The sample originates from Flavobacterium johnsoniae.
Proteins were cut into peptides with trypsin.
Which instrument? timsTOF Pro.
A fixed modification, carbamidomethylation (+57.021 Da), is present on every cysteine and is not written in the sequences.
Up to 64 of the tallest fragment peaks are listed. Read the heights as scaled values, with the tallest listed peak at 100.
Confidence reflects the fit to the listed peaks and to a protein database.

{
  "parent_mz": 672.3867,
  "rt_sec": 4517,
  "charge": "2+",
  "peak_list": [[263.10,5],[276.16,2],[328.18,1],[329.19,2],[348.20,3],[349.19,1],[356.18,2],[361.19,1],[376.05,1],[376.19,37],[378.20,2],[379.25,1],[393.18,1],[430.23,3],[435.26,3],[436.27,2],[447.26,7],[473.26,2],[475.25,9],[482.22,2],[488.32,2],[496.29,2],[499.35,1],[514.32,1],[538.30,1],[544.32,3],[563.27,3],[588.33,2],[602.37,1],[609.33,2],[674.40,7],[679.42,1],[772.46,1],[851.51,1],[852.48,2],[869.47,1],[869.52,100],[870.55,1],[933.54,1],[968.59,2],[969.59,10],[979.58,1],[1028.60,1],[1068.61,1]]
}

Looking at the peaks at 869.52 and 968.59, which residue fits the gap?
The separation is 99.07, consistent with valine (V) at residue mass 99.07.

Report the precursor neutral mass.
1342.759 Da, where the mass equals 2 times (m/z − 1.00728).

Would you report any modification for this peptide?
No modifications to list.

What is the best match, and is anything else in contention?
FDLVPVGQLVTR (99%)

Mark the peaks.
- y2 +TR, 276.16
- y4 +LV, 488.32
- y7 +VGQ, 772.46
- y8 +P, 869.52
- y8 2+, 435.26
- y9 +V, 968.59
- b2 +FD, 263.10
- b3 +L, 376.19
- b4 +V, 475.25
- b10, 1068.61
- y8-H2O, 851.51
- y8-NH3, 852.48
- a3, 348.20
- a4, 447.26

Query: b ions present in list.
b2, b3, b4 and b10.